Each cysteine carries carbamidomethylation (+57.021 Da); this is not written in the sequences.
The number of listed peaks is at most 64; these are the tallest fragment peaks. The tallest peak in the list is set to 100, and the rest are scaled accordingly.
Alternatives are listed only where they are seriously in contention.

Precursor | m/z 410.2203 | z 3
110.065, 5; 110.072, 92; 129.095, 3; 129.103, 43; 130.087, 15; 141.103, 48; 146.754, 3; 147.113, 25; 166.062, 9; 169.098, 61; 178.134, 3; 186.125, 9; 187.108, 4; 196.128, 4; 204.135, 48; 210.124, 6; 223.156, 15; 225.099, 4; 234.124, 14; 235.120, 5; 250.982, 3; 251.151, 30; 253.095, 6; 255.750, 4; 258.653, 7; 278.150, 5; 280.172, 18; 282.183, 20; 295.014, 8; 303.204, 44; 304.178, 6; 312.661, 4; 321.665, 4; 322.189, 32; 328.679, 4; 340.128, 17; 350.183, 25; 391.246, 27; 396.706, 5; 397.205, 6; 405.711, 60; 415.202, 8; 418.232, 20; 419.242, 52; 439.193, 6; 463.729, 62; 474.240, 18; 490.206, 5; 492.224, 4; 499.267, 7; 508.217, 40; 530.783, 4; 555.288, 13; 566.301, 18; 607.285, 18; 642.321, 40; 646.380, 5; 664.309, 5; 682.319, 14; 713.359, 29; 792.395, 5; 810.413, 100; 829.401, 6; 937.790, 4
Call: PALHPASHDVGK
Match confidence: almost certain
Not ruled out: nothing close
Modified residues: none; Chemical formula: C54H85N17O16; Protein: Protein cordon-bleu (COBL, O75128); Organism: Homo sapiens; Residues the ladder does not order: none
Explained peaks: 110.072 immonium H, 129.103 y1-H2O, 130.087 y1-NH3, 141.103 a2, 147.113 y1, 169.098 b2, 186.125 y2-H2O, 187.108 y2-NH3, 204.135 y2, 210.124 b4^2, 223.156 int LH-CO, 225.099 int SH, 235.120 int HP, 251.151 int LH, 253.095 int HD, 258.653 b5^2, 278.150 y5^2, 282.183 b3, 303.204 y3, 312.661 y6-H2O^2, 321.665 y6^2, 322.189 int ALH, 328.679 b7-H2O^2, 340.128 int SHD, 391.246 a4, 396.706 y8-H2O^2, 405.711 y8^2, 418.232 y4, 419.242 b4, 439.193 int SHDV, 463.729 b9^2, 474.240 y9^2, 508.217 int PASHD, 530.783 y10^2, 555.288 y5, 566.301 y11^2, 607.285 int PASHDV, 642.321 y6, 713.359 y7, 792.395 y8-H2O, 810.413 y8

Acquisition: Sample origin: Homo sapiens. The experiment used HCD for fragmentation.